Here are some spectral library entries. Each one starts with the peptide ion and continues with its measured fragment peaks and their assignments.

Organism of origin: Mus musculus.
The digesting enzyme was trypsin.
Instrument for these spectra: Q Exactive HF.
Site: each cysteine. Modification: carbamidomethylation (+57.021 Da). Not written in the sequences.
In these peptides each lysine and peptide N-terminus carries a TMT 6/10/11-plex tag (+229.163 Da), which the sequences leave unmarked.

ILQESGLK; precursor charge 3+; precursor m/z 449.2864
120.081   15; 137.761   1; 143.118   10; 146.097   2; 153.066   2
158.092   1; 167.055   2; 169.052   2; 173.150   4; 175.119   6
175.156   1; 176.160   3; 181.061   2; 186.153   3; 188.092   2
188.160   4; 188.642   1 (y1(2+)); 199.071   2; 215.360   1; 225.043   2
229.166   2; 230.170   89 (whole tag); 241.082   9; 248.180   8; 298.119   1
301.243   3; 313.244   2; 315.259   32 (a1); 329.238   5; 331.254   5
338.229   2; 342.250   2; 342.269   2; 343.254   87 (b1); 359.248   2 (y1-NH3)
361.025   7; 363.021   11; 375.272   2; 376.275   100 (y1); 377.238   2
386.260   1; 412.348   3; 414.291   1; 428.343   7 (a2); 430.285   1
433.297   7; 442.322   2; 455.335   2; 456.320   2; 456.338   69 (b2)
458.281   6; 473.365   20; 477.322   1; 487.306   1; 489.360   17 (y2)
501.323   2; 501.859   1; 546.381   36 (y3); 548.325   2; 556.402   8 (a3)
584.371   2; 584.396   34 (b3); 633.413   12 (y4); 675.451   2; 685.445   7 (a4)
709.833   4; 713.440   12 (b4); 744.444   2 (y5-H2O); 762.453   2 (y5); 800.470   2 (b5)
839.481   2 (b6-H2O); 857.493   4 (b6)
Match probability: 98%

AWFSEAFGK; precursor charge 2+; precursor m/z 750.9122
120.081   11 (immonium F); 132.081   2; 133.043   2; 136.076   7; 155.082   2
156.123   2; 158.136   1; 159.092   11 (immonium W); 169.097   2; 169.134   2
170.060   1; 173.150   8; 175.119   2; 176.160   6; 182.081   1
183.149   3; 185.128   1; 186.153   10; 188.160   7; 195.113   1
201.123   2; 211.144   3; 217.082   2 (internal SE); 217.133   1; 221.160   1
229.167   2; 229.186   1; 230.170   100 (whole tag); 247.197   1; 248.181   8
258.124   1; 266.150   1; 273.212   21 (a1); 278.181   2; 288.119   2 (internal SEA)
289.133   1; 294.218   2; 301.207   42 (b1); 306.160   2 (internal WF-CO); 313.244   2
315.259   2; 329.238   2; 334.155   1 (internal WF); 336.762   3; 343.254   3
344.213   2; 350.759   2; 376.276   19 (y1); 399.788   2; 425.249   1
433.297   15 (y2); 443.297   1; 447.313   1; 457.297   3; 458.823   3
459.292   11 (a2); 459.323   3; 472.820   2; 473.328   13; 487.287   18 (b2)
489.360   2; 517.319   1; 545.313   1; 552.364   2; 580.366   10 (y3)
587.428   4; 593.321   1; 606.360   6 (a3); 615.315   2; 615.650   1
634.355   9 (b3); 651.403   10 (y4); 677.007   5; 677.342   4; 677.676   2
693.392   3 (a4); 701.441   2; 703.377   2 (b4-H2O); 709.693   1; 721.386   5 (b4)
731.414   1; 745.430   2; 780.445   3 (y5); 822.434   3 (a5); 832.419   2 (b5-H2O)
850.429   11 (b5); 867.477   6 (y6); 893.473   1 (a6); 921.467   7 (b6); 1014.550   3 (y7)
1015.007   2; 1040.541   1; 1069.540   2; 1200.626   2 (y8); 1201.626   3 (y8 iso1)
1272.669   1; 1342.697   1; 1343.697   2; 1344.700   3; 1346.709   5
Match probability: 90%

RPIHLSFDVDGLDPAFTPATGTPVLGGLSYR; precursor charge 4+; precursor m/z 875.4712
120.081   46 (immonium F); 136.076   6 (immonium Y); 141.102   37 (internal PA-CO); 158.093   4 (y1-NH3); 169.097   46 (internal PA)
169.134   22 (internal PV-CO); 171.113   6 (internal GL); 173.092   4 (internal AT); 175.119   15 (y1); 181.097   6 (internal TP-H2O)
185.092   4 (internal DP-CO); 197.129   14 (internal PV); 199.108   7 (internal TP); 213.087   7 (internal DP); 223.108   4
228.134   6 (internal LGG); 230.170   31 (whole tag); 252.134   9 (internal TPA-H2O); 270.145   16 (internal TPA); 273.135   8
284.124   9 (internal DPA); 301.129   6; 316.166   8 (internal PAF); 321.156   7 (y2-NH3); 327.166   5 (internal PATG)
338.182   4 (y2); 344.249   10; 353.240   5; 358.724   5 (b4-NH3(2+)); 367.237   13 (b4(2+))
376.276   20; 386.271   16 (b1); 399.203   4; 399.230   4 (b8(3+)); 399.732   17
408.187   5 (y3-NH3); 408.736   9; 409.782   4; 410.203   10; 417.213   4 (internal PAFT)
423.779   11 (b5(2+)); 425.215   6 (y3); 428.214   5 (internal PATGT); 456.274   11; 458.290   5 (b6-H2O(2+))
467.295   10 (b6(2+)); 503.267   24; 523.344   11; 526.833   6; 540.829   9 (b7(2+))
562.351   4; 568.414   4 (a3); 589.829   5 (b8-NH3(2+)); 595.321   5 (y5); 596.408   7 (b3)
597.841   5; 598.343   92 (b8(2+)); 602.335   21; 634.377   6; 634.809   8
647.877   16 (b9(2+)); 651.403   19; 652.341   27 (y6); 656.389   5; 705.391   70 (b10(2+))
715.418   19; 733.464   6 (b4); 733.901   52 (b11(2+)); 765.425   21 (y7); 772.441   4
776.447   8; 790.444   10 (b12(2+)); 798.455   19; 816.466   26; 838.952   10 (b13-H2O(2+))
839.452   14 (b13-NH3(2+)); 847.957   100 (b13(2+)); 853.461   13; 864.495   7 (y8); 896.484   5 (b14(2+))
911.539   6; 929.550   19; 932.003   7 (b15(2+)); 961.546   63 (y9); 968.489   14 (y28(3+))
1042.635   9; 1062.592   6 (y10); 1101.605   5 (y11-H2O); 1119.615   20 (y11); 1131.551   16
1156.676   4; 1195.678   11 (b8); 1202.653   4 (y12-H2O); 1220.663   11 (y12); 1268.610   8
1291.701   6 (y13); 1370.745   7 (y14-H2O); 1388.753   30 (y14); 1409.774   8 (b10); 1694.903   7 (b13)
Match probability: 99%

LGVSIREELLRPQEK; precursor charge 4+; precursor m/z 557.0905
120.081   8; 132.081   4; 136.076   4; 157.134   5; 158.093   3
159.092   25; 169.134   4; 173.129   4; 173.150   4; 175.119   11
175.157   3; 183.150   3; 185.129   3; 186.153   5; 188.160   7
199.108   6; 201.087   4; 212.103   3; 226.119   4; 227.103   7
229.167   5; 230.114   4; 230.170   100 (whole tag); 241.082   4; 248.181   10
261.091   3; 266.692   11; 302.881   6; 313.244   3; 315.260   9 (a1)
329.239   4; 330.271   3; 331.255   3; 342.130   10; 343.254   14 (b1)
349.908   5; 350.760   7; 355.162   3 (internal PQE); 375.292   6; 376.276   63 (y1)
386.260   3; 399.287   4; 400.276   11 (b2); 430.193   3; 453.818   14
467.816   47; 471.350   4 (a3); 473.293   6; 475.345   12; 486.324   3
487.308   4 (y2-H2O); 491.282   3; 499.345   9 (b3); 500.312   3 (y6(2+)); 505.319   31 (y2)
507.318   5; 508.299   4; 510.361   10; 524.358   18; 529.358   3
533.825   7; 543.331   5; 568.365   3 (b4-H2O); 572.397   18; 586.377   12 (b4)
589.879   11; 600.373   3; 610.355   5; 613.870   7 (b9(2+)); 614.408   3
616.351   5 (y3-NH3); 623.391   3; 623.700   4; 624.390   6; 626.386   3
633.396   5; 636.359   13; 638.351   5; 641.908   3; 656.411   4
659.357   5; 670.411   5 (b10(2+)); 678.925   4; 680.417   4; 683.427   4
685.896   5 (y9(2+)); 688.419   3; 690.078   5; 690.411   8; 697.423   5
707.396   10; 730.431   11 (y4); 739.949   3 (b11-NH3(2+)); 755.935   3; 761.315   4
761.945   8; 955.563   7; 956.049   4; 956.564   8; 958.574   8
Match probability: 99%

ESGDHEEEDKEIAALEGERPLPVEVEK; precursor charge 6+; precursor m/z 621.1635
120.081   6; 136.076   7; 169.134   12 (internal PV-CO); 173.150   6; 175.119   5
176.160   4; 183.113   13; 183.149   5; 197.128   6 (internal PV); 201.123   12 (internal VE-CO)
211.545   10; 229.118   6 (internal VE); 229.167   3; 230.170   62 (whole tag); 244.157   12 (y2-H2O(2+))
248.181   17; 254.161   6 (internal RP); 326.171   4 (internal PVE); 331.217   3 (a1); 343.172   4 (internal GER)
355.177   4; 359.213   6 (b1); 364.182   26; 369.175   4 (b5-H2O(2+)); 376.275   96 (y1)
378.179   37 (b5(2+)); 428.703   8; 433.297   3; 433.695   4 (b6-H2O(2+)); 442.701   31 (b6(2+))
446.245   3 (b2); 472.216   4 (internal EGER); 487.308   24 (y2-H2O); 493.224   4; 503.266   4 (b3)
504.315   4; 505.318   100 (y2); 507.222   20 (b7(2+)); 520.293   5; 525.314   12
529.318   3; 532.923   3; 538.926   19 (b10(3+)); 546.309   4; 553.310   5
566.605   3; 571.744   6 (b8(2+)); 572.609   11; 575.937   10; 581.605   4
581.940   58 (b11(3+)); 602.336   6 (internal EDK); 604.387   30 (y3); 610.304   5; 613.966   4
618.293   87 (b4); 629.257   13 (b9(2+)); 637.311   4; 643.314   13 (b13(3+)); 646.568   5
646.821   5; 654.358   10; 666.993   10 (b14(3+)); 682.353   5; 699.354   4
699.604   4; 715.419   12 (y4-H2O); 721.437   4; 731.377   6 (internal EEDK); 733.430   10 (y4)
754.953   7; 755.352   12 (b5); 767.440   6; 795.436   4; 817.462   4
838.478   7; 850.478   9; 858.409   3; 860.419   6; 866.473   4
872.407   6 (b11(2+)); 872.909   7 (b11(2+) iso1); 877.491   4; 878.475   4; 909.514   11
922.471   10; 922.805   21; 931.803   4 (b21(3+)); 937.510   4; 941.510   5
963.562   4; 964.471   6 (b13(2+)); 988.177   4; 989.463   3; 999.983   3 (b14(2+))
1006.031   5; 1022.602   4; 1034.601   4; 1105.633   4; 1257.506   5 (b9)
Match probability: 99%